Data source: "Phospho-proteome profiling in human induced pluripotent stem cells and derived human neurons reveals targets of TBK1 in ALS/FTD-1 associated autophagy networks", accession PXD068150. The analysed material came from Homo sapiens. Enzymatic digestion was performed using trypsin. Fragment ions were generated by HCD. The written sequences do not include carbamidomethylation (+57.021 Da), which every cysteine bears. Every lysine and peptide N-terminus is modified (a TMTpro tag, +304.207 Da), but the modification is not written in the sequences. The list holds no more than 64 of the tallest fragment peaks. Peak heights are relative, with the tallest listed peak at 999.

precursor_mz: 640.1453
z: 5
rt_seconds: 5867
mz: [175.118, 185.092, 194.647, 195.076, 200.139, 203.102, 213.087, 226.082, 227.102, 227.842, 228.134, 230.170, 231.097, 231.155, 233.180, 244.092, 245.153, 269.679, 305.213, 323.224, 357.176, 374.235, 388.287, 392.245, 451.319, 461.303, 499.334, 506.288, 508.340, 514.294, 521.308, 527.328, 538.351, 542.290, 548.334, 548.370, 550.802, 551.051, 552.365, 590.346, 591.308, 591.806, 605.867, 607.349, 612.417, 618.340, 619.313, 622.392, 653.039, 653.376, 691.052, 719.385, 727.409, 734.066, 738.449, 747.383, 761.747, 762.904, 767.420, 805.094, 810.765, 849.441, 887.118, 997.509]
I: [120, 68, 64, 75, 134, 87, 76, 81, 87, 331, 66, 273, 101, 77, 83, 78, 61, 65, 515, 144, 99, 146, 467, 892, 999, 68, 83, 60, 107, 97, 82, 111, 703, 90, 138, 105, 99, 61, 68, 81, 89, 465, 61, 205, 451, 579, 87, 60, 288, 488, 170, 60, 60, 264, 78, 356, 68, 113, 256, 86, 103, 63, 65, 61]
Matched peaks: {"451.319": "y1", "538.351": "y2", "269.679": "y2^2+", "653.376": "y3", "767.420": "y4", "997.509": "y6", "392.245": "b1", "618.340": "b3", "747.383": "b4", "762.904": "b8^2+", "653.039": "b9^3+", "691.052": "b10^3+", "734.066": "b11^3+", "810.765": "b13^3+", "887.118": "b15^3+", "461.303": "a2", "590.346": "a3", "719.385": "a4", "203.102": "int(ET-CO)", "213.087": "int(ET-H2O)", "226.082": "int(NE-H2O)", "227.102": "int(PE)", "231.097": "int(ET)", "244.092": "int(NE)", "548.334": "int(KD)", "305.213": "whole tag"}
Best hit: SPEETEKDKNETENDSK - high, 99%
Mods: only the fixed ones
Elemental formula: C110[13C]28H226N26[15N]8O50
Precursor error: +0.4 ppm
Intensity explained: 58%
Species: Homo sapiens
Stretches of unproven order: P2-E3, T5-D8, T12-E13